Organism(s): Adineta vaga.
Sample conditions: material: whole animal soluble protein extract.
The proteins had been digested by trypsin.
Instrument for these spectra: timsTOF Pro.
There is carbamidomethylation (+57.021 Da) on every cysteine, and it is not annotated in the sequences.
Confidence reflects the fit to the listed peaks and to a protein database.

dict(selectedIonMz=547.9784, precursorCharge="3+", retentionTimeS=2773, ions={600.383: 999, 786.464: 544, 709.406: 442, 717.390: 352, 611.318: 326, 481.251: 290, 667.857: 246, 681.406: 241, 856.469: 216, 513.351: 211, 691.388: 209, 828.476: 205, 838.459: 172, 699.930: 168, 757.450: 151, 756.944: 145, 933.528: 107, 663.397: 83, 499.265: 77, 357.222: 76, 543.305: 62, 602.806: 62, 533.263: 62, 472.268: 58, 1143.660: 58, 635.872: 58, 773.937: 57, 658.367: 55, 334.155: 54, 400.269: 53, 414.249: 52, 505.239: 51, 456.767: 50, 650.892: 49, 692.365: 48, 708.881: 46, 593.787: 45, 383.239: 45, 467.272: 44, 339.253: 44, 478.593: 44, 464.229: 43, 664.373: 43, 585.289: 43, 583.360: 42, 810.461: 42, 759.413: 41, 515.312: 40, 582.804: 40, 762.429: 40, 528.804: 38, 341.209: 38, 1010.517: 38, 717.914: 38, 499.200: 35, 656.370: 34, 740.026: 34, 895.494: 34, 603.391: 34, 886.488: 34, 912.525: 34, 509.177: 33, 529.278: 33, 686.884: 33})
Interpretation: ENVRPIFWSIRPK (confidence 99%)
Modifications: none
Formula: C77H120N22O18
Monoisotopic mass: 1640.9151 Da
Precursor error: -1.0 ppm
Intensity explained: 63%
Cleavages seen: 8 of 12
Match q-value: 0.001
Measured neutral mass: 1640.913 Da
Residues the ladder does not order: V3-R4, P5-I6, R11-K13
Marked peaks: {"400.27": "y3", "513.35": "y4", "600.38": "y5", "786.46": "y6", "933.53": "y7", "467.27": "y7^2", "1143.66": "y9", "699.93": "y11^2", "756.94": "y12^2", "499.27": "b4", "709.41": "b6", "856.47": "b7", "383.24": "y3-NH3", "583.36": "y5-NH3", "481.25": "b4-H2O", "691.39": "b6-H2O", "692.37": "b6-NH3", "838.46": "b7-H2O", "681.41": "a6", "828.48": "a7", "334.16": "internal FW", "543.31": "internal WSIR", "757.45": "y12^2 iso1"}